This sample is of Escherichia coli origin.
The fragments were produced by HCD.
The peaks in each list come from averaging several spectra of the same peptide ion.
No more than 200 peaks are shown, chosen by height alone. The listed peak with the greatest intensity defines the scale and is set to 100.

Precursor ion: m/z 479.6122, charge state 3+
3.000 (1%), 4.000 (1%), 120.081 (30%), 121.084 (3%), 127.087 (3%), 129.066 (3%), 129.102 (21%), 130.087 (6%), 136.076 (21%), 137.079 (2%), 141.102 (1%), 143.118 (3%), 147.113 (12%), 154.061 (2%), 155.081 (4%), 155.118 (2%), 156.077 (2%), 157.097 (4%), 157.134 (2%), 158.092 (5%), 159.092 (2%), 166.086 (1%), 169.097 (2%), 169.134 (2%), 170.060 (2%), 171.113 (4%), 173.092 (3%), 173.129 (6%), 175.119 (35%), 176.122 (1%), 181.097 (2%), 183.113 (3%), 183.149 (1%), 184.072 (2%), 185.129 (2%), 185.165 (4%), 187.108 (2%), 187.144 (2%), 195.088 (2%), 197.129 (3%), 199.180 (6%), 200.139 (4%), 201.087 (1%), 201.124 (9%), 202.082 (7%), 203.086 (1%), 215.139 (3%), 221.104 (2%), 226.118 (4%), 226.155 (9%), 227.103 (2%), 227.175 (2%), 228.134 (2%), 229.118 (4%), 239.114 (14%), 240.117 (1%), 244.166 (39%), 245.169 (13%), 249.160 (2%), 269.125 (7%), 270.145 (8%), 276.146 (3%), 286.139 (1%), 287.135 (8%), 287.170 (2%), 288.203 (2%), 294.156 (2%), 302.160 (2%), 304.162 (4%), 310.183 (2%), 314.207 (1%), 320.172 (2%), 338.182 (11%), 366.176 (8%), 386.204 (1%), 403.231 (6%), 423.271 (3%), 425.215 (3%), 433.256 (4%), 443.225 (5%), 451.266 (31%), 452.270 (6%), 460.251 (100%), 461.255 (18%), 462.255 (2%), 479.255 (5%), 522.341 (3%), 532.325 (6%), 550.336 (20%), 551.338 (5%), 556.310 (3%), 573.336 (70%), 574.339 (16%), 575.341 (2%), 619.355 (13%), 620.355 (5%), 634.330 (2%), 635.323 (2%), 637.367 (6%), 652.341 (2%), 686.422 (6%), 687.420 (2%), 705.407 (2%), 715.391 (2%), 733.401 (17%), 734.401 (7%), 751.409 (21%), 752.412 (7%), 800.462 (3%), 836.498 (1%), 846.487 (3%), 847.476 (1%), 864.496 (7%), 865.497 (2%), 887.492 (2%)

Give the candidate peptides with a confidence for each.
HTVLVSNIIGVER
ID confidence: 99%

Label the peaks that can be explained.
129.10 [internal-GV-CO] | 143.12 [internal-IG-CO] | 157.10 [internal-GV] | 158.09 [y1-NH3] | 169.10 [internal-VS-H2O] | 171.11 [internal-IG] | 173.13 [internal-TV-CO] | 175.12 [y1] | 176.12 [y1 iso1] | 183.11 [internal-TV-H2O] | 184.07 [internal-SN-H2O] | 187.11 [internal-VS] | 199.18 [internal-II-CO] | 200.14 [internal-NI-CO] | 201.12 [internal-TV] | 202.08 [internal-SN] | 203.09 [internal-SN iso1] | 221.10 [b2-H2O] | 227.18 [internal-II] | 228.13 [internal-NI] | 229.12 [internal-VE] | 239.11 [b2] | 240.12 [b2 iso1] | 286.14 [internal-GVE] | 287.14 [y2-NH3] | 287.17 [y5²⁺] | 304.16 [y2] | 314.21 [internal-TVL] | 320.17 [b3-H2O] | 338.18 [b3] | 386.20 [y3-NH3] | 403.23 [y3] | 423.27 [a4] | 433.26 [b4-H2O] | 443.23 [y4-NH3] | 451.27 [b4] | 452.27 [b4 iso1] | 460.25 [y4] | 461.26 [y4 iso1] | 462.26 [y4 iso2] | 522.34 [a5] | 532.33 [b5-H2O] | 550.34 [b5] | 551.34 [b5 iso1] | 556.31 [y5-NH3] | 573.34 [y5] | 574.34 [y5 iso1] | 575.34 [y5 iso2] | 619.36 [b6-H2O] | 620.36 [b6-H2O iso1] | 637.37 [b6] | 686.42 [y6] | 687.42 [y6 iso1] | 733.40 [b7-H2O] | 734.40 [b7-H2O iso1] | 751.41 [b7] | 752.41 [b7 iso1] | 800.46 [y7] | 836.50 [a8] | 846.49 [b8-H2O] | 847.48 [b8-H2O iso1] | 864.50 [b8] | 865.50 [b8 iso1] | 887.49 [y8]

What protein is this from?
Biosynthetic arginine decarboxylase (speA, P21170), residues 369 to 381.

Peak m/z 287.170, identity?
That peak, m/z 287.170, is y5²⁺: the last 5 residues (IGVER), charge 2+.